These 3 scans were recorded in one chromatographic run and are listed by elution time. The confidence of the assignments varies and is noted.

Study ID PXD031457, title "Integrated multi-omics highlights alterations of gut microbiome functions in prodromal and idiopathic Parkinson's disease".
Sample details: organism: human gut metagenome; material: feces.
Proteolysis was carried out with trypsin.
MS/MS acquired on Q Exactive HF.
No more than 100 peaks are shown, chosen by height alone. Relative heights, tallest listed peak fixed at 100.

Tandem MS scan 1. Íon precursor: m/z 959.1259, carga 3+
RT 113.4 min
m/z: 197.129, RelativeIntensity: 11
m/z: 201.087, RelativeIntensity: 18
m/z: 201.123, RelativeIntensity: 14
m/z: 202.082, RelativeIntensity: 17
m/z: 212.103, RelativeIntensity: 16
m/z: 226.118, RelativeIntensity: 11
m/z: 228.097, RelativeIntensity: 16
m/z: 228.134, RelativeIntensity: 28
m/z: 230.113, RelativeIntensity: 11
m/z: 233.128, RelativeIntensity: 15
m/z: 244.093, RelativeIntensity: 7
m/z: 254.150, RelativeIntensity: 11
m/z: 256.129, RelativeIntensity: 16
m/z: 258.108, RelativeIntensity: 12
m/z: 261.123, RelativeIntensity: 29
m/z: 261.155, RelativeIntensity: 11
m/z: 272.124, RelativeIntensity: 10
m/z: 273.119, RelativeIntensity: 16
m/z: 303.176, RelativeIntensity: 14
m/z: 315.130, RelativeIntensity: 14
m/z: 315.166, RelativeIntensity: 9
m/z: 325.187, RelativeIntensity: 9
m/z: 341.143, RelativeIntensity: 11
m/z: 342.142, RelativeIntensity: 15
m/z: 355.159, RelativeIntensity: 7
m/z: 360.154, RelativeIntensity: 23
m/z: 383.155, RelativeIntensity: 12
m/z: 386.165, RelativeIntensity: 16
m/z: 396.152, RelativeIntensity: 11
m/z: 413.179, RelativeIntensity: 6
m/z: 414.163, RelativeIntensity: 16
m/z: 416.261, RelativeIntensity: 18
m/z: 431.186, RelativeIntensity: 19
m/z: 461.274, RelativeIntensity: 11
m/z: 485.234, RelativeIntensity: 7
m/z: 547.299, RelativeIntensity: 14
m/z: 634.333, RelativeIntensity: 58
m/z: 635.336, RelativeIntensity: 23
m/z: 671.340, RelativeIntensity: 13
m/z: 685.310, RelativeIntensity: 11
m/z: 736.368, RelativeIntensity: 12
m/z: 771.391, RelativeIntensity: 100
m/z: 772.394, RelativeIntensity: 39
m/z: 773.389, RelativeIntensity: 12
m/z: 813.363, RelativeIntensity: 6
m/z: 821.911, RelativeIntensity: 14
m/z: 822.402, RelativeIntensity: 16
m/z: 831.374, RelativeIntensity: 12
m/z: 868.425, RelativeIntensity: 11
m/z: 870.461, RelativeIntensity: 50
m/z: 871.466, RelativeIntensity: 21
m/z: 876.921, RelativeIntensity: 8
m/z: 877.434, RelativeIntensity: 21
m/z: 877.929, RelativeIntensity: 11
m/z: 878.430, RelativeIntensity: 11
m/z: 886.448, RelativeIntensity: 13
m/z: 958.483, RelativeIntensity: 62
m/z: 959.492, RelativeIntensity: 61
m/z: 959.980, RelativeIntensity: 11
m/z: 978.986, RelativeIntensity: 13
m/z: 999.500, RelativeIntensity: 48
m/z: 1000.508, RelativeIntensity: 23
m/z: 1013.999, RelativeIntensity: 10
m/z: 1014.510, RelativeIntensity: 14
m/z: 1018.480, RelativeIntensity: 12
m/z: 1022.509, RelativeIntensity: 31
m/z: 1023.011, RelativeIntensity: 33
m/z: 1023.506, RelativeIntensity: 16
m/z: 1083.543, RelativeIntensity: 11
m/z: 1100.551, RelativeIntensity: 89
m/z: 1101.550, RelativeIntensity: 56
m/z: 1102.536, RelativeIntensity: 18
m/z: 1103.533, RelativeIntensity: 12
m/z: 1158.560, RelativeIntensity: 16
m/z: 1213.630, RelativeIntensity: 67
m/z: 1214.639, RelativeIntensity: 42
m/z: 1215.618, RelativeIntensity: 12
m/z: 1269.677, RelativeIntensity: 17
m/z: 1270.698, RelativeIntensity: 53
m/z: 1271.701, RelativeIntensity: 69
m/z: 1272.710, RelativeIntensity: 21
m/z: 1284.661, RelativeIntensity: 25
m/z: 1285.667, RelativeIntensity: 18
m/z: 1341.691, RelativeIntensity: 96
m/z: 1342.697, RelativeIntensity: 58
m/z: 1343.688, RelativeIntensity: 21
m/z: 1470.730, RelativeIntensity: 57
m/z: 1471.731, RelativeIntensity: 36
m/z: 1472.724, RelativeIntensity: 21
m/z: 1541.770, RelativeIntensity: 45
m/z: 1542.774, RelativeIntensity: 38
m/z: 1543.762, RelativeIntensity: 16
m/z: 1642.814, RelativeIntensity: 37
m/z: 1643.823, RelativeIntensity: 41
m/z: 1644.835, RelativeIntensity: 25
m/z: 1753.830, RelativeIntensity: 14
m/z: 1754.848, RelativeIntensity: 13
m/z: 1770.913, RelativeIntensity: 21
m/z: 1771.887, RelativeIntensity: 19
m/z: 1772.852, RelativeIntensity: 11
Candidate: ASSNAEDGVSSVQTAEGALTEVHSMLQR as its M+1 isotope 0.99
Modified residues: none
Explained intensity: 67%
Annotated peaks: int. AE = 201.087; int. SN = 202.082; int. QT-H2O = 212.103; b3-H2O = 228.097; int. VQ = 228.134; int. QT = 230.113; int. AEG = 258.108; int. DGV = 272.124; int. SNA = 273.119; y2 = 303.176; int. NAE = 315.130; int. SVQ = 315.166; b4-H2O = 342.142; b4 = 360.154; b5-H2O = 413.179; b5-NH3 = 414.163; y3 = 416.261; b5 = 431.186; y4 = 547.299; y5 = 634.333; y5 13C = 635.336; y12 2+ = 671.340; y6 = 771.391; y6 13C = 772.394; y15 2+ = 821.911; y7 = 870.461; y7 13C = 871.466; y16-NH3 2+ = 877.434; y16-NH3 2+ 13C = 877.929; y16-NH3 2+ 13C2 = 878.430; y18 2+ = 978.986; y8 = 999.500; y8 13C = 1000.508; y19-NH3 2+ = 1013.999; y19 2+ = 1022.509; y19 2+ 13C = 1023.011; y19 2+ 13C2 = 1023.506; y9 = 1100.551; y9 13C = 1101.550; y10 = 1213.630; y10 13C = 1214.639; y11 = 1284.661; y11 13C = 1285.667; y12 = 1341.691; y12 13C = 1342.697; y13 = 1470.730; y13 13C = 1471.731; y13 13C2 = 1472.724; y14 = 1541.770; y14 13C = 1542.774; y15 = 1642.814; y15 13C = 1643.823; y15 13C2 = 1644.835; y16-NH3 = 1753.830; y16-NH3 13C = 1754.848

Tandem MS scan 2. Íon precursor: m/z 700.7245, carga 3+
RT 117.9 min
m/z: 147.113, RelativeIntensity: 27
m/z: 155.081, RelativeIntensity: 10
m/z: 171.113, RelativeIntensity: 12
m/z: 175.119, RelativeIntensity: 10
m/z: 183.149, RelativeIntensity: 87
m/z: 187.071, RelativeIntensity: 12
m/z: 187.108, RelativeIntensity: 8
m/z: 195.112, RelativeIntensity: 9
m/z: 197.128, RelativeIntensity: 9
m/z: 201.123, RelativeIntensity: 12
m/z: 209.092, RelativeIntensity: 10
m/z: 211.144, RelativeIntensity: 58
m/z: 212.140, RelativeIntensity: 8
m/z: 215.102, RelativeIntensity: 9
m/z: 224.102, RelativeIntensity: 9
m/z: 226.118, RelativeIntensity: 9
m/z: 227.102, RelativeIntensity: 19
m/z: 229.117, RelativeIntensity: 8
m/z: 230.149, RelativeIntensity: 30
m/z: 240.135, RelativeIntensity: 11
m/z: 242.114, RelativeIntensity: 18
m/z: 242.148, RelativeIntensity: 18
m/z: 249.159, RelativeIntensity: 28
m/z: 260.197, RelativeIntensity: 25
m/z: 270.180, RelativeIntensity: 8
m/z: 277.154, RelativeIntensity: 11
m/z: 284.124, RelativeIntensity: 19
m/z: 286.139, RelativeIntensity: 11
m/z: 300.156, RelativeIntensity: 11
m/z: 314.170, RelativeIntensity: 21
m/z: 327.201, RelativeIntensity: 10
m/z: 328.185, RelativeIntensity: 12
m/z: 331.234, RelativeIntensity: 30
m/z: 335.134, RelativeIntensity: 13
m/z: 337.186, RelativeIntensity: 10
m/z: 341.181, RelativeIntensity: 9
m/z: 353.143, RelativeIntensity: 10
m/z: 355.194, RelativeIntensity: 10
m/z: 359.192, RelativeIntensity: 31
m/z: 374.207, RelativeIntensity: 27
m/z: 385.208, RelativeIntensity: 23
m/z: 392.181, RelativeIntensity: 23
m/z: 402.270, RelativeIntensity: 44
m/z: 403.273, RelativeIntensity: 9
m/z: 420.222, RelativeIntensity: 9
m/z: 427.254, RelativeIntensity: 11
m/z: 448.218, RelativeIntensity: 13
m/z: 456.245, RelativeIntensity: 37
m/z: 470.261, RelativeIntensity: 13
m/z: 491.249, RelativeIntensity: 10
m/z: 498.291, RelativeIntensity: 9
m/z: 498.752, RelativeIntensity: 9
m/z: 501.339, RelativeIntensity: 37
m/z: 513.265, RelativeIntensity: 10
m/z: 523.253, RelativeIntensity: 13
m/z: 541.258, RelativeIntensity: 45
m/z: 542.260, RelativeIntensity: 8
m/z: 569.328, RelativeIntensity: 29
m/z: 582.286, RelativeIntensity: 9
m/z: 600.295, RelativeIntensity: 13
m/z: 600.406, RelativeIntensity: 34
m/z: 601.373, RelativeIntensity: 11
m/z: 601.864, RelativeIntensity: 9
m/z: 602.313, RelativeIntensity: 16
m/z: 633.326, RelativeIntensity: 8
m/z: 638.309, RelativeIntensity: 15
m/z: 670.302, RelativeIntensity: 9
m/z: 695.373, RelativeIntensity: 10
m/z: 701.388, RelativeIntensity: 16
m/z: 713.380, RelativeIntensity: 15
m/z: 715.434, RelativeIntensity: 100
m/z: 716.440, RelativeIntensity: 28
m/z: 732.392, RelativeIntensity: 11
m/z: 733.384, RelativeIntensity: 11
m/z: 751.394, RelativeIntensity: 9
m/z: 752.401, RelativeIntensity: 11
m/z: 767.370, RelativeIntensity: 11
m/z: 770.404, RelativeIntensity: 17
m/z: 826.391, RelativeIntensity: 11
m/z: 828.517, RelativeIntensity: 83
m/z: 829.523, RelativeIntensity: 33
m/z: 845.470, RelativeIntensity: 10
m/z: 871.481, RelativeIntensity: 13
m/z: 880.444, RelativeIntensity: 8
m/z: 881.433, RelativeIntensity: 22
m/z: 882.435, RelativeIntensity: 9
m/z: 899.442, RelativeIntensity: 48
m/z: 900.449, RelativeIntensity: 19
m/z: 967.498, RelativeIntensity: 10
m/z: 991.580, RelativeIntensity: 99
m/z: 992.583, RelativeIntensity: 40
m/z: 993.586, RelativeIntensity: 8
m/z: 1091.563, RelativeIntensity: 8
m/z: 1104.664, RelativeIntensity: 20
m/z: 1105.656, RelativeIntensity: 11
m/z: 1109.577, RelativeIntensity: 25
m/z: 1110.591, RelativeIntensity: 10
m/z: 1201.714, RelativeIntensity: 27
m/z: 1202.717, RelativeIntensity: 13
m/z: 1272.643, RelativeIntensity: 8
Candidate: no confident match

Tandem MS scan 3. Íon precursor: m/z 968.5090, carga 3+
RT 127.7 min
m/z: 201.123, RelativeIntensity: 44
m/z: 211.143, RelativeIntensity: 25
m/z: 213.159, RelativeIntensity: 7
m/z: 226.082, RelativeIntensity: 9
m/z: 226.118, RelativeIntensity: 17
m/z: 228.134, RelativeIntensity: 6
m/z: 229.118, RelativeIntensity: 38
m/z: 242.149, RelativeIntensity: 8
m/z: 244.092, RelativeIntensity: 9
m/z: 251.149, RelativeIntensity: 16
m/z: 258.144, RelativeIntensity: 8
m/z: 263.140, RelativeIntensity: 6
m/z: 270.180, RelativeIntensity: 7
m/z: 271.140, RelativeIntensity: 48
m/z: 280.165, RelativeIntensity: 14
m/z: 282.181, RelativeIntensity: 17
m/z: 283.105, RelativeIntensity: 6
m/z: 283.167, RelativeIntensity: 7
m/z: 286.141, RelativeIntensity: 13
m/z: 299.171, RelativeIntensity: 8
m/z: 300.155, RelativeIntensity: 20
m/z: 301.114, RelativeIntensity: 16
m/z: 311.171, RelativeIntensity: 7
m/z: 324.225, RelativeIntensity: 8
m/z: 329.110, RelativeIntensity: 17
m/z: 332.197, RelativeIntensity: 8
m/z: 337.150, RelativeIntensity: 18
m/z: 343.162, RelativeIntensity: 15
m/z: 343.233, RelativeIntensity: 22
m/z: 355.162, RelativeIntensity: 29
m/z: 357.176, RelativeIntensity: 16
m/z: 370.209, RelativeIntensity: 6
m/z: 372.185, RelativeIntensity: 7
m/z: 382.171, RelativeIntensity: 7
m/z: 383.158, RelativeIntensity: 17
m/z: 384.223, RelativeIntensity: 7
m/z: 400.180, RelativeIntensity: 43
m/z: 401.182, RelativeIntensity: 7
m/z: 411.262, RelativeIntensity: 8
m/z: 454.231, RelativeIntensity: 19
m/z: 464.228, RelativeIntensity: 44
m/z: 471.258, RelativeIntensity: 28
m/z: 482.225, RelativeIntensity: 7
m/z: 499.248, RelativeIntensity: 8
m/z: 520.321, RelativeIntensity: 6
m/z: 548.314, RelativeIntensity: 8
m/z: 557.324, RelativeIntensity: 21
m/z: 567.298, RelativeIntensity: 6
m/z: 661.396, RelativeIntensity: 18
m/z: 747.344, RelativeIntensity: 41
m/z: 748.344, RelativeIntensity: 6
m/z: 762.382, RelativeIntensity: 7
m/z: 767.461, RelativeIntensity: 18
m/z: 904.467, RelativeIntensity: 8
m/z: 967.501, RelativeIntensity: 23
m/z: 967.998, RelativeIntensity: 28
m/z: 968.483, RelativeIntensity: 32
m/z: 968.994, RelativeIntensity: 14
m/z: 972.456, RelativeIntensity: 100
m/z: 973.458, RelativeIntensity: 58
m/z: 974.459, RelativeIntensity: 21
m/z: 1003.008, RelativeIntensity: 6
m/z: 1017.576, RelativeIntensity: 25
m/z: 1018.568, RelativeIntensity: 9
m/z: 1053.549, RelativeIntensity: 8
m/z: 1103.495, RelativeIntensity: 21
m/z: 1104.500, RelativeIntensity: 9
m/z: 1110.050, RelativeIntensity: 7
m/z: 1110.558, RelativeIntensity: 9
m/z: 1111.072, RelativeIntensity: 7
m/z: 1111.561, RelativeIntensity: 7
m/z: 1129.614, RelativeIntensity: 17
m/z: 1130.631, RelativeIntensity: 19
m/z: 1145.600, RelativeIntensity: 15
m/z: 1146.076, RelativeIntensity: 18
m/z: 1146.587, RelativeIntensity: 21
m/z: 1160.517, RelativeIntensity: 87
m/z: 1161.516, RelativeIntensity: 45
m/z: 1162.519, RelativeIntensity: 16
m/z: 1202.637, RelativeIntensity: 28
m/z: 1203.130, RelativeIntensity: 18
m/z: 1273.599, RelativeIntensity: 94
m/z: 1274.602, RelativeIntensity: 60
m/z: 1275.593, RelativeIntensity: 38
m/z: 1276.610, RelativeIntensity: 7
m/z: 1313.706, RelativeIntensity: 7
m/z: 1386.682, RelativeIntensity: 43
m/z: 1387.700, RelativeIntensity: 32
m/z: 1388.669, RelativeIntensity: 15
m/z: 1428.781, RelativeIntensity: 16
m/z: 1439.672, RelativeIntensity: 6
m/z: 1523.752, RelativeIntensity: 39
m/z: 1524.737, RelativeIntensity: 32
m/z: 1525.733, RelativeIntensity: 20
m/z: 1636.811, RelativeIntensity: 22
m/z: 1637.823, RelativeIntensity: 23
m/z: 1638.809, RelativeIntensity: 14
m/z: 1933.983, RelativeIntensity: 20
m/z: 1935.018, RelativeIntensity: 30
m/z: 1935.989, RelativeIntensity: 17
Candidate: VENGVLADVAPSILHILGMPQPADMTGR as its M+2 isotope 0.99
Modified residues: none
Explained intensity: 60%
Annotated peaks: a2 = 201.123; int. VL = 213.159; int. EN-H2O = 226.082; int. PQ = 226.118; b2 = 229.118; int. EN = 244.092; int. LH = 251.149; int. GVL = 270.180; int. NGV = 271.140; int. ENG-H2O = 283.105; int. ADV = 286.141; int. LAD = 300.155; int. ENG = 301.114; b3 = 343.162; int. ADVA = 357.176; a4 = 372.185; b4-H2O = 382.171; b4-NH3 = 383.158; int. NGVL = 384.223; b4 = 400.180; b4 13C = 401.182; int. PSIL = 411.262; y4 = 464.228; a5 = 471.258; b5-NH3 = 482.225; b5 = 499.248; int. PSILH = 548.314; y7 = 747.344; y7 13C = 748.344; y14 2+ = 762.382; y9 = 972.456; y9 13C = 973.458; y9 13C2 = 974.459; y19 2+ = 1003.008; y10 = 1103.495; y10 13C = 1104.500; y21 2+ = 1110.050; y21 2+ 13C = 1110.558; y22 2+ = 1145.600; y11 = 1160.517; y11 13C = 1161.516; y11 13C2 = 1162.519; y12 = 1273.599; y12 13C = 1274.602; y13 = 1386.682; y14 = 1523.752; y15 = 1636.811; y15 13C = 1637.823; y18 = 1933.983